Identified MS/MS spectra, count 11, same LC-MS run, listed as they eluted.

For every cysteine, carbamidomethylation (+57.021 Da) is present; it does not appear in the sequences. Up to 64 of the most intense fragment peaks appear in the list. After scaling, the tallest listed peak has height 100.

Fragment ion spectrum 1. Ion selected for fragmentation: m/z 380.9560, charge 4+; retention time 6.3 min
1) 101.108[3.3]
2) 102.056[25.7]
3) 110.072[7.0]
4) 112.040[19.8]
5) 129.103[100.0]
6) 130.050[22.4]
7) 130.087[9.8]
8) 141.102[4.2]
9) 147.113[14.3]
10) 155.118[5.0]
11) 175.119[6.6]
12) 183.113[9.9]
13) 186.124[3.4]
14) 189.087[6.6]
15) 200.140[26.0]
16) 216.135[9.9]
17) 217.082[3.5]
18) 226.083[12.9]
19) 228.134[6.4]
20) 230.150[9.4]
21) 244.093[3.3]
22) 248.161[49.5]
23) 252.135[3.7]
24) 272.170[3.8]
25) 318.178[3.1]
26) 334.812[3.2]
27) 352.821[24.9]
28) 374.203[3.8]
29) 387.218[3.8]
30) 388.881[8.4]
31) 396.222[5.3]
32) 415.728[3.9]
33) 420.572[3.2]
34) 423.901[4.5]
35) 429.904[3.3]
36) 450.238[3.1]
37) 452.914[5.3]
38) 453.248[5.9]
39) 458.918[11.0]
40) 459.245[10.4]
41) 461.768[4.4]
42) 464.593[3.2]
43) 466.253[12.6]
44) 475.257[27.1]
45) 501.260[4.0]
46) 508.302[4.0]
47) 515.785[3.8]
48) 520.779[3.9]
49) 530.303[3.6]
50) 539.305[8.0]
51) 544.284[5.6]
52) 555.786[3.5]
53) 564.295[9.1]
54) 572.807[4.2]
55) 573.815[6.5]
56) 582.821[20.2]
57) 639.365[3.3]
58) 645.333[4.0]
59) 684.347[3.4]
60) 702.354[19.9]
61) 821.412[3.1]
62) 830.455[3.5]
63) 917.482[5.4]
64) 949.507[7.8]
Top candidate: (ac)-SNLSKGTGSRKDTK
Est. probability: 99%
Modified residues: acetylation on the N-terminus
Monoisotopic mass: 1519.7954 Da
Precursor mass error: -0.4 ppm
Explained intensity: 57%
Precursor neutral mass: 1519.795 Da
Annotated peaks: imm. K 101.108, a1 102.056, y1-18 129.103, b1 130.050, y1-17 130.087, y1 147.113, b2-18 226.083, y2-18 230.150, b2 244.093, y2 248.161, internal-SKGT 374.203, y7-18(2+) 387.218, y11(3+) 388.881, y7(2+) 396.222, y13(3+) 464.593, y9-18(2+) 466.253, y9(2+) 475.257, y10-18(2+) 530.303, y10(2+) 539.305, y11-18(2+) 573.815, y11(2+) 582.821, y12(2+) 639.365, y9 949.507

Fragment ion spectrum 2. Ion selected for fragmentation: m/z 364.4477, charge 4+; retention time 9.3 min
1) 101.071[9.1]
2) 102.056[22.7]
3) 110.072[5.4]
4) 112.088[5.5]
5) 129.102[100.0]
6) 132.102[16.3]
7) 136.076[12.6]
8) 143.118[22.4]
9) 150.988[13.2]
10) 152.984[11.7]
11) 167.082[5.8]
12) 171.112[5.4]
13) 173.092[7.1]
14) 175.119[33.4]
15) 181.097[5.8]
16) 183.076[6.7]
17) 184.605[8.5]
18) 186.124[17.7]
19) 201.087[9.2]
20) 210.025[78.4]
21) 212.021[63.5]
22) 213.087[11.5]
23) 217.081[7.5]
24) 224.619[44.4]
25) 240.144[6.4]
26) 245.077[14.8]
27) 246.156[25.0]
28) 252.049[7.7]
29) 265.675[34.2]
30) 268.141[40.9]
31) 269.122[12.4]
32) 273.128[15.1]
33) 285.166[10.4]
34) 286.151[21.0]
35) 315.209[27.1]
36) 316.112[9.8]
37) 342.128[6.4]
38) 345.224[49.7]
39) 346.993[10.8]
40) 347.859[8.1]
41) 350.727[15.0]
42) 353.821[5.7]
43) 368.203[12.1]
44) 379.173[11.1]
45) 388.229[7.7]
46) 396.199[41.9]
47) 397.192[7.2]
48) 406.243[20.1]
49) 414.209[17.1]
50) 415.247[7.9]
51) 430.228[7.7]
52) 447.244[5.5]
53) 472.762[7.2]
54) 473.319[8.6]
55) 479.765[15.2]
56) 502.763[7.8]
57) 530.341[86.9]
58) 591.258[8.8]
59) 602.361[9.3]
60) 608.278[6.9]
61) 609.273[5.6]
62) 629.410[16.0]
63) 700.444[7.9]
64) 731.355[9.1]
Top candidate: ERQPDEAVGKVAR
Est. probability: 99%
Modified residues: none
Monoisotopic mass: 1453.7637 Da
Precursor mass error: -1.4 ppm
Explained intensity: 56%
Precursor neutral mass: 1453.762 Da
Annotated peaks: imm. Q 101.071, a1 102.056, imm. R-17 112.088, internal-AV-28 143.118, internal-AV 171.112, internal-EA-28 173.092, y1 175.119, internal-EA-18 183.076, internal-GK 186.124, internal-EA 201.087, internal-PD 213.087, internal-DE-28 217.081, internal-DE 245.077, y2 246.156, y5(2+) 265.675, b2-18 268.141, b2-17 269.122, internal-RQ 285.166, b2 286.151, y6(2+) 315.209, internal-DEA 316.112, internal-PDE 342.128, y3 345.224, y10(3+) 347.859, y7(2+) 350.727, b3-18 396.199, y8-18(2+) 406.243, b3 414.209, y8(2+) 415.247, y9(2+) 472.762, y4 473.319, y5 530.341, b5-18 608.278, y6 629.410, y7 700.444

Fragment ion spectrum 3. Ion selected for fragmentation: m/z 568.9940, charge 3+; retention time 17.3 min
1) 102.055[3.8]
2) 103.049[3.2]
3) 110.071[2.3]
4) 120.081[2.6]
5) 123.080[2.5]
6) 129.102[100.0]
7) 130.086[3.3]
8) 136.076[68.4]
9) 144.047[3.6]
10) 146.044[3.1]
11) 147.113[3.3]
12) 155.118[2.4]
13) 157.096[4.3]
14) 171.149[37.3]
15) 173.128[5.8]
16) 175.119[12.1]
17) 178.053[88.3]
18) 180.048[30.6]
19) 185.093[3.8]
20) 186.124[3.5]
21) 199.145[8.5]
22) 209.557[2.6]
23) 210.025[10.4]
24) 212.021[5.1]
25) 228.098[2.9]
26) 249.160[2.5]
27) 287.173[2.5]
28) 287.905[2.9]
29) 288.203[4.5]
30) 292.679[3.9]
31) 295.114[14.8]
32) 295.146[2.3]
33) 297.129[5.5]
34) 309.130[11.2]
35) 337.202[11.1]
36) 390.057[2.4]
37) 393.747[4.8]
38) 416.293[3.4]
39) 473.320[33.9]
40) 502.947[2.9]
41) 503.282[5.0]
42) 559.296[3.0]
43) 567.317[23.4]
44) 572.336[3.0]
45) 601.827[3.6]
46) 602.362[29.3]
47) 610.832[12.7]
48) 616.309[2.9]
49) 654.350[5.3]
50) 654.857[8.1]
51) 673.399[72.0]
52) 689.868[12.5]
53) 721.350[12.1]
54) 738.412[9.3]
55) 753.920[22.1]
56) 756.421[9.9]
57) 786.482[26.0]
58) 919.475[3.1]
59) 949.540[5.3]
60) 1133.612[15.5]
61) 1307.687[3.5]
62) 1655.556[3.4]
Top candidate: VVKASSPSYLAEGKIR
Est. probability: 99%
Modified residues: none
Monoisotopic mass: 1703.9570 Da
Precursor mass error: +1.8 ppm
Explained intensity: 59%
Precursor neutral mass: 1703.960 Da
Annotated peaks: imm. E 102.055, imm. Y 136.076, b3-18(2+) 155.118, internal-SP-28 157.096, a2 171.149, y1 175.119, internal-SP 185.093, internal-GK 186.124, b2 199.145, y2 288.203, y5-18(2+) 292.679, y6(2+) 337.202, y7(2+) 393.747, y3 416.293, y4 473.320, y14(3+) 502.947, y14(3+) isotope 503.282, y10(2+) 567.317, b6 572.336, y11-18(2+) 601.827, y5 602.362, y11(2+) 610.832, y12(2+) 654.350, y12(2+) isotope 654.857, y6 673.399, y13(2+) 689.868, b8-18 738.412, y14(2+) 753.920, b8 756.421, y7 786.482, b9 919.475, y8 949.540, y10 1133.612, y12 1307.687

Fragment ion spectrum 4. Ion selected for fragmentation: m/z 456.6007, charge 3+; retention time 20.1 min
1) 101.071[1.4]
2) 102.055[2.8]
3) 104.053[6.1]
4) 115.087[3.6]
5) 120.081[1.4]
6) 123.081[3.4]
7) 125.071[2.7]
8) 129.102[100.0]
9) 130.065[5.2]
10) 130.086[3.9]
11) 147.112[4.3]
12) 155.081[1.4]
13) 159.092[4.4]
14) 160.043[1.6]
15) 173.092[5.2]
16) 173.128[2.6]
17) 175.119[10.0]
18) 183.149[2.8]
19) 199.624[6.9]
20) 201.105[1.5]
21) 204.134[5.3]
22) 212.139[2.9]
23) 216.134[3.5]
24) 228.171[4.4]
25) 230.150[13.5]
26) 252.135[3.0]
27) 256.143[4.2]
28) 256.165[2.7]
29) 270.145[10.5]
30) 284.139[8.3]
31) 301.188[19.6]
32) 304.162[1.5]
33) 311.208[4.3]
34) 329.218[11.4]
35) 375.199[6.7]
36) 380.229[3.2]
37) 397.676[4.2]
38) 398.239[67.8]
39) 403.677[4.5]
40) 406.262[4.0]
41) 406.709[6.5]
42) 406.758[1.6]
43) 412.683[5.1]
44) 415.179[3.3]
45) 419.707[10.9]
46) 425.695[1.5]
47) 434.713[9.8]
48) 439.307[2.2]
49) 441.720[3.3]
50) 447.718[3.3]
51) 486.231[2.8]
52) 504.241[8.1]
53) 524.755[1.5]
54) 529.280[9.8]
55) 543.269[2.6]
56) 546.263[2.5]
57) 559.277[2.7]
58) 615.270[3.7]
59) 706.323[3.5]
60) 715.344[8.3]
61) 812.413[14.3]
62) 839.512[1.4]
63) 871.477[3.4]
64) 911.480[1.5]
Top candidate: VKTKVPWMPPGK
Est. probability: 99%
Modified residues: none
Monoisotopic mass: 1366.7795 Da
Precursor mass error: +0.6 ppm
Explained intensity: 60%
Precursor neutral mass: 1366.780 Da
Annotated peaks: imm. M 104.053, y1-18 129.102, y1-17 130.086, y1 147.112, imm. W 159.092, y4(2+) 199.624, y2 204.134, b2 228.171, internal-PPG 252.135, y3 301.188, b3-18 311.208, b3 329.218, y4-18 380.229, y4 398.239, y7(2+) 406.709, internal-PWM 415.179, b4-18 439.307, y5 529.280, y7 812.413, b7 839.512, y8 911.480

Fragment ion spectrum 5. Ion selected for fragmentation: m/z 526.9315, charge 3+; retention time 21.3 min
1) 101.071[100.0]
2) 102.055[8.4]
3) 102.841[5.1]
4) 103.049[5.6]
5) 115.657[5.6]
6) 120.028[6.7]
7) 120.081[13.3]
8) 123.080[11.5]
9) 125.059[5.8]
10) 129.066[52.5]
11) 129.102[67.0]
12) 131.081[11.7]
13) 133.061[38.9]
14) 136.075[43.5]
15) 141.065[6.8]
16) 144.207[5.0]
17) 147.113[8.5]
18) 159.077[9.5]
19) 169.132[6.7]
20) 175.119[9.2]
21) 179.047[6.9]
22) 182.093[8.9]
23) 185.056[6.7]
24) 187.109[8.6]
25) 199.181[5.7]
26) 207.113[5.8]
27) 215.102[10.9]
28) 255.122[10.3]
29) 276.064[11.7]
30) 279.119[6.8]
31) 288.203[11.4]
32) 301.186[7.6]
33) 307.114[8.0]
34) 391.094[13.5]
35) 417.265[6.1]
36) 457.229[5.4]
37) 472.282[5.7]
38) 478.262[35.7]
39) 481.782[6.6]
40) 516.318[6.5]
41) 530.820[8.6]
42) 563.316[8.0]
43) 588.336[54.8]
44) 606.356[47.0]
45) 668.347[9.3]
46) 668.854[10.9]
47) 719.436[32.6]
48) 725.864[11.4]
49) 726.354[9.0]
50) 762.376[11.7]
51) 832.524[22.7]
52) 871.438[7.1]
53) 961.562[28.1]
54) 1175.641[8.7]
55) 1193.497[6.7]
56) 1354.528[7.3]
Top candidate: GAN(deam)CDVELLKTTTR
Est. probability: 99%
Modified residues: deamidation on N3
Monoisotopic mass: 1577.7719 Da
Precursor mass error: +0.5 ppm
Explained intensity: 54%
Precursor neutral mass: 1577.773 Da
Annotated peaks: a2 101.071, imm. E 102.055, b2 129.066, y1 175.119, internal-DV-28 187.109, internal-DV 215.102, internal-N(deam)C 276.064, internal-N(deam)CD 391.094, internal-DVEL 457.229, y8-18(2+) 472.282, y4 478.262, y9(2+) 530.820, y10(2+) 588.336, y5 606.356, y11(2+) 668.347, y11(2+) isotope 668.854, y6 719.436, y12(2+) 725.864, y7 832.524, y8 961.562

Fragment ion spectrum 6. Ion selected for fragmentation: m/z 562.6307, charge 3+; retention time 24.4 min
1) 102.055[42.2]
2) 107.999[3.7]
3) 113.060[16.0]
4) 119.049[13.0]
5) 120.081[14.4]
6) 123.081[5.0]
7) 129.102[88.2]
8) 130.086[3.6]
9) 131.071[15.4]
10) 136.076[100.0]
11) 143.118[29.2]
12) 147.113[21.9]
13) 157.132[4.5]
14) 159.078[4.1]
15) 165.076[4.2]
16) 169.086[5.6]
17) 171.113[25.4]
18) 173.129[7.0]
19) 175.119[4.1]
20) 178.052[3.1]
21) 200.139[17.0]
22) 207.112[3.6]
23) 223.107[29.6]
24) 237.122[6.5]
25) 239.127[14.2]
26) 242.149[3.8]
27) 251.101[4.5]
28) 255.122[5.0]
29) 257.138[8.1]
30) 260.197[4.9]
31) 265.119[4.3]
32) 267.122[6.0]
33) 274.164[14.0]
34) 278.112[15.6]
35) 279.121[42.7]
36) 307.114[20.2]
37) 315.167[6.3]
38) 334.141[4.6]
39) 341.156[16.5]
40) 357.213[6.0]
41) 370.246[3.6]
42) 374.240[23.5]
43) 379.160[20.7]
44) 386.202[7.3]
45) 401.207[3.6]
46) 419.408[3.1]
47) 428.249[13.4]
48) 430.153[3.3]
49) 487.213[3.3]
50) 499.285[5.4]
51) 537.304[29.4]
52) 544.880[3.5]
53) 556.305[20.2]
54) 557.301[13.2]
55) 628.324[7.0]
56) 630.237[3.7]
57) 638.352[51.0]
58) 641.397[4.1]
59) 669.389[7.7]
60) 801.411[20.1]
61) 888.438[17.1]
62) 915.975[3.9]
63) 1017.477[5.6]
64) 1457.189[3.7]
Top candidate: VAAKN(deam)ALESYTYNIK
Est. probability: 99%
Modified residues: deamidation on N5
Monoisotopic mass: 1684.8672 Da
Precursor mass error: +1.8 ppm
Explained intensity: 69%
Precursor neutral mass: 1684.870 Da
Annotated peaks: imm. E 102.055, y1-18 129.102, y1-17 130.086, imm. Y 136.076, a2 143.118, y1 147.113, b2 171.113, internal-AK 200.139, internal-SY-28 223.107, internal-YT-28 237.122, b3 242.149, internal-SY 251.101, y2 260.197, internal-YT 265.119, internal-YN 278.112, internal-AKN(deam) 315.167, y3-17 357.213, b4 370.246, y3 374.240, internal-TYN 379.160, internal-AAKN(deam) 386.202, y6(2+) 401.207, internal-KN(deam)AL 428.249, y4 537.304, b6 556.305, y5 638.352, a7 641.397, b7 669.389, y6 801.411, y7 888.438, y8 1017.477

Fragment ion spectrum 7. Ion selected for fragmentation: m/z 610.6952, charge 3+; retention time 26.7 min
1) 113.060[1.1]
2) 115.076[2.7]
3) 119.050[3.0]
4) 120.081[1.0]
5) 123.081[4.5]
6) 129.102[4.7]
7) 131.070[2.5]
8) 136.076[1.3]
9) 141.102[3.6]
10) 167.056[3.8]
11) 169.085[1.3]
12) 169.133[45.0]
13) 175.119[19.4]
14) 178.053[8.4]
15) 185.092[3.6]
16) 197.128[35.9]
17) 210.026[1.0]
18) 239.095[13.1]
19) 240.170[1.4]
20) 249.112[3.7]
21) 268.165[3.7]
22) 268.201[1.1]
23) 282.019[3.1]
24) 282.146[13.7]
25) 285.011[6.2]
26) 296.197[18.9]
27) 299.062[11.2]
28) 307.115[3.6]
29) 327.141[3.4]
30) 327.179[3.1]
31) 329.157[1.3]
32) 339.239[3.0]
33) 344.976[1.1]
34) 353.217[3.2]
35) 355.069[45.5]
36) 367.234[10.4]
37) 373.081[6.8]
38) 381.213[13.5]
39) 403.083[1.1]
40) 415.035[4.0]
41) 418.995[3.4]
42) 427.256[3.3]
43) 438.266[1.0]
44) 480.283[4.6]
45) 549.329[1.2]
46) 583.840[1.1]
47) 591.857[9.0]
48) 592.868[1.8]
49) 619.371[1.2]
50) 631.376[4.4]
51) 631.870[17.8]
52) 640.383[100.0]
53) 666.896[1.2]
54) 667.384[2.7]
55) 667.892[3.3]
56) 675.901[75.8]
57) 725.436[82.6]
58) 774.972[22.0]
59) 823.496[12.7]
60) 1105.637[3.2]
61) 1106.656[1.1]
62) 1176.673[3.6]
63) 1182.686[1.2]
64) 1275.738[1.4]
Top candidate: (ac)-AAPVVAPPGVVVSRANKR
Est. probability: 90%
Modified residues: acetylation on the N-terminus
Monoisotopic mass: 1829.0636 Da
Precursor mass error: +0.1 ppm
Explained intensity: 74%
Precursor neutral mass: 1829.064 Da
Annotated peaks: internal-PV-28 169.133, y1 175.119, b2 185.092, internal-PV 197.128, internal-APV 268.165, b3 282.146, internal-PVV 296.197, a4 353.217, internal-APVV 367.234, b4 381.213, b5 480.283, y11(2+) 591.857, y12-18(2+) 631.376, y12-17(2+) 631.870, y12(2+) 640.383, y13-18(2+) 666.896, y13-17(2+) 667.384, y13-17(2+) isotope 667.892, y13(2+) 675.901, y14(2+) 725.436, y15(2+) 774.972, y16(2+) 823.496

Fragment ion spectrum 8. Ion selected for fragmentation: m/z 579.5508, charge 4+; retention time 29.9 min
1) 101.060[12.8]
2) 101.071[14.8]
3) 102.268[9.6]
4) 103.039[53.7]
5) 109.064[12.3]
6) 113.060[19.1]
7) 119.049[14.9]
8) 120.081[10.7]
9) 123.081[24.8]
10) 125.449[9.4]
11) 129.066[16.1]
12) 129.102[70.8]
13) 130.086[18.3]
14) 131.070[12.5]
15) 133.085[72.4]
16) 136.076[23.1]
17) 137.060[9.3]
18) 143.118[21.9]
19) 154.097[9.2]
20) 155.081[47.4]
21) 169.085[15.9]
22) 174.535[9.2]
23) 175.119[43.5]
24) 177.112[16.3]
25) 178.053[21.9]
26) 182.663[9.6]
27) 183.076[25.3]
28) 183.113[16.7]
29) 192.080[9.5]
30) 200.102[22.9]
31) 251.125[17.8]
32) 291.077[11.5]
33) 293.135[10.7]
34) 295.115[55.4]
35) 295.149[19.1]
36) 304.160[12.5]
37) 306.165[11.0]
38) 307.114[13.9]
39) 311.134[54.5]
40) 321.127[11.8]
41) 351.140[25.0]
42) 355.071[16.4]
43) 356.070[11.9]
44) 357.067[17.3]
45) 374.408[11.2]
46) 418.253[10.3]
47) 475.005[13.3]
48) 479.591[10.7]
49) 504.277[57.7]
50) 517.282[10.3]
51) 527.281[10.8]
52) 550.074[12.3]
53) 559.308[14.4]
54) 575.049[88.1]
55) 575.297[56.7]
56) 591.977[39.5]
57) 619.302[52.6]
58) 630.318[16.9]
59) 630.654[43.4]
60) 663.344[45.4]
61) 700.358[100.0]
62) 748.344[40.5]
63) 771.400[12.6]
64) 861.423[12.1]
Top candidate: QAQVDLEREKKELEDSLER
Est. probability: 99%
Modified residues: none
Monoisotopic mass: 2314.1765 Da
Precursor mass error: -1.0 ppm
Explained intensity: 36%
Precursor neutral mass: 2314.174 Da
Annotated peaks: a1 101.071, y1 175.119, b2-17 183.076, b2 200.102, y2 304.160, b3-17 311.134, y4 504.277, precursor-18(4+) 575.049, precursor-17(4+) 575.297, y14(3+) 591.977, y5 619.302, y15(3+) 630.318, y16(3+) 663.344, y6 748.344, y7 861.423

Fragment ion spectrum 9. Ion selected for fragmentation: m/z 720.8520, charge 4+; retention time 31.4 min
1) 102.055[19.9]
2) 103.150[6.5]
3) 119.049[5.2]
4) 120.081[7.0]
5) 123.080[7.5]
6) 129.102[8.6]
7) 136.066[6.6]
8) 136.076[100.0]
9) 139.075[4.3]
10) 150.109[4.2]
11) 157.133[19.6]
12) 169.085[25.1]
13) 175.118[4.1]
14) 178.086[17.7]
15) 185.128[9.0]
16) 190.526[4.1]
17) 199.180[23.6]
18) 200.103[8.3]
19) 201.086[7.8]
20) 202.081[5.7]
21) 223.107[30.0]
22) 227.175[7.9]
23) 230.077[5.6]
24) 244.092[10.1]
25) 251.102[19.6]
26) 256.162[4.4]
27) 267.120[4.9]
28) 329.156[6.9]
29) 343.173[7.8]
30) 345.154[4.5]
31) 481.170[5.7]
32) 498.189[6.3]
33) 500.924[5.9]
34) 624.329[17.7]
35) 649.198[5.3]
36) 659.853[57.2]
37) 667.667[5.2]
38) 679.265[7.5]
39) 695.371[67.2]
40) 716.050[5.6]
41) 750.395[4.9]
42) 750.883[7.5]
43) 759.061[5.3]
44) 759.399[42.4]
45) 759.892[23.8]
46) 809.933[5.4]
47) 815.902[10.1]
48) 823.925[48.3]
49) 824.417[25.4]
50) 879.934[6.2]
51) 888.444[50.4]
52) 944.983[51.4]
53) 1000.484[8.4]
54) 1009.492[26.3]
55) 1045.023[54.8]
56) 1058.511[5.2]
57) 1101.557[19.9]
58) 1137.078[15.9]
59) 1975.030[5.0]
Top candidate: YSNDGAALAELEEQAASANKPNFRGTR
Est. probability: 99%
Modified residues: none
Monoisotopic mass: 2879.3798 Da
Precursor mass error: -0.3 ppm
Explained intensity: 74%
Precursor neutral mass: 2879.379 Da
Annotated peaks: imm. E 102.055, imm. F 120.081, imm. Y 136.076, internal-AL-28 157.133, y1 175.118, internal-AL 185.128, internal-QA 200.103, internal-AE 201.086, internal-SN 202.081, a2 223.107, internal-ND 230.077, internal-DGA 244.092, b2 251.102, y11(2+) 624.329, y12(2+) 659.853, b7 679.265, y13(2+) 695.371, y6 750.395, y14-17(2+) 750.883, y14(2+) 759.399, y15(2+) 823.925, y16-17(2+) 879.934, y16(2+) 888.444, y17(2+) 944.983, y18-18(2+) 1000.484, y18(2+) 1009.492, y19(2+) 1045.023, y20(2+) 1101.557, y21(2+) 1137.078

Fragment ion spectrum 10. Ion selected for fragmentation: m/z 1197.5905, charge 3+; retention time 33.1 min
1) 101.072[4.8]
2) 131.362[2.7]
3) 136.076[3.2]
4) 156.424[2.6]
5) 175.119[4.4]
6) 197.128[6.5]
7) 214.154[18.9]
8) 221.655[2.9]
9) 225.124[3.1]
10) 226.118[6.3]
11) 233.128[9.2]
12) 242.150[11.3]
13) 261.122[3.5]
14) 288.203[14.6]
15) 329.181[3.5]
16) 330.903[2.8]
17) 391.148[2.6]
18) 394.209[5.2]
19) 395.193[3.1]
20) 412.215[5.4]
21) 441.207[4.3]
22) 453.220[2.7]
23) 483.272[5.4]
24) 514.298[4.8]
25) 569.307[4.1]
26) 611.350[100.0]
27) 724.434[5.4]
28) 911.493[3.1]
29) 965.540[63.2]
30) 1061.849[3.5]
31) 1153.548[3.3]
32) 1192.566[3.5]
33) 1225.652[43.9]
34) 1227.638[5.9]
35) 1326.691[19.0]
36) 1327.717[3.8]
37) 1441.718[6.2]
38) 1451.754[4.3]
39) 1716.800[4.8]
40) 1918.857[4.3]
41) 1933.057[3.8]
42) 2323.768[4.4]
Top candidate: QLSTPQSQKQTLQNEYSSTDTPYPGSLPPELR
Est. probability: 90%
Modified residues: none
Monoisotopic mass: 3589.7536 Da
Precursor mass error: -1.1 ppm
Explained intensity: 85%
Precursor neutral mass: 3589.750 Da
Annotated peaks: a1 101.072, imm. Y 136.076, y1 175.119, a2 214.154, b2-17 225.124, internal-PQ 226.118, internal-PY-28 233.128, b2 242.150, internal-PY 261.122, y2 288.203, b3 329.181, internal-SSTD 391.148, b4-18 412.215, internal-PQSQ 441.207, y9(2+) 483.272, y4 514.298, internal-PQSQK 569.307, y5 611.350, y6 724.434, y9 965.540, y11 1225.652, b11 1227.638, y12 1326.691, y13 1441.718, b13-17 1451.754

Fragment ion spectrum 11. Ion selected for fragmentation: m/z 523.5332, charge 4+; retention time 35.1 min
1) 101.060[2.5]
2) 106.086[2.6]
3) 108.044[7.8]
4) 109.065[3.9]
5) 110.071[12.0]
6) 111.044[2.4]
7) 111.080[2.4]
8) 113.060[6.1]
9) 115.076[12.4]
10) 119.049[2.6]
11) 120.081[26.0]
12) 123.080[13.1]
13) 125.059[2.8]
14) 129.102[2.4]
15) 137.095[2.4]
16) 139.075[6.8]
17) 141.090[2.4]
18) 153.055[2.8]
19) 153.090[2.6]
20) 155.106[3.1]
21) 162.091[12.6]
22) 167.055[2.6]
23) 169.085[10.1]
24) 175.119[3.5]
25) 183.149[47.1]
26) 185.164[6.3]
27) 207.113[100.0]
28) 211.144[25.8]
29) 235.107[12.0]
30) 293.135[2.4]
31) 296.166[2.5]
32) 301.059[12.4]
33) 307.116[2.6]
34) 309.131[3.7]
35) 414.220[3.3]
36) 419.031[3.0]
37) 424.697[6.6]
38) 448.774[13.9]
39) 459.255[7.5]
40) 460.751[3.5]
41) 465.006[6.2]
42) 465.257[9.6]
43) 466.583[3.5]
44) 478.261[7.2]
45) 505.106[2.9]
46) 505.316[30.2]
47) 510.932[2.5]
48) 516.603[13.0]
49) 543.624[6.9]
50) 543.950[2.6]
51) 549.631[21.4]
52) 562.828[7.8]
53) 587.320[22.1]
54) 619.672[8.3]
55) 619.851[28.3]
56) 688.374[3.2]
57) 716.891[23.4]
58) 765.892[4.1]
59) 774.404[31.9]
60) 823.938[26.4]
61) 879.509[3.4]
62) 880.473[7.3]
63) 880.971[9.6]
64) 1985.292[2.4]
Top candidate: SFPLVDGHNDLPQVLRQR
Est. probability: 99%
Modified residues: none
Monoisotopic mass: 2090.1021 Da
Precursor mass error: +0.8 ppm
Explained intensity: 75%
Precursor neutral mass: 2090.104 Da
Annotated peaks: imm. H 110.071, imm. F 120.081, y1 175.119, internal-PL-28 183.149, a2 207.113, internal-PL 211.144, b2 235.107, internal-GHN 309.131, y7(2+) 448.774, y11(3+) 459.255, y16(4+) 465.006, y16(4+) isotope 465.257, y12(3+) 478.261, y8(2+) 505.316, y13(3+) 516.603, y14(3+) 549.631, y9(2+) 562.828, y15(3+) 587.320, y16(3+) 619.672, y10(2+) 619.851, y11(2+) 688.374, y12(2+) 716.891, y13-17(2+) 765.892, y13(2+) 774.404, y14(2+) 823.938, y7-17 879.509, y15(2+) 880.473, y15(2+) isotope 880.971

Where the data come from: Source organism: Homo sapiens. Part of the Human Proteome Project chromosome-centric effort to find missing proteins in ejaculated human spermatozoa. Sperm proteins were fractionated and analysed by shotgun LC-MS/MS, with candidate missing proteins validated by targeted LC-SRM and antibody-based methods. Proteolytic enzyme: trypsin. Precursor fragmentation: HCD.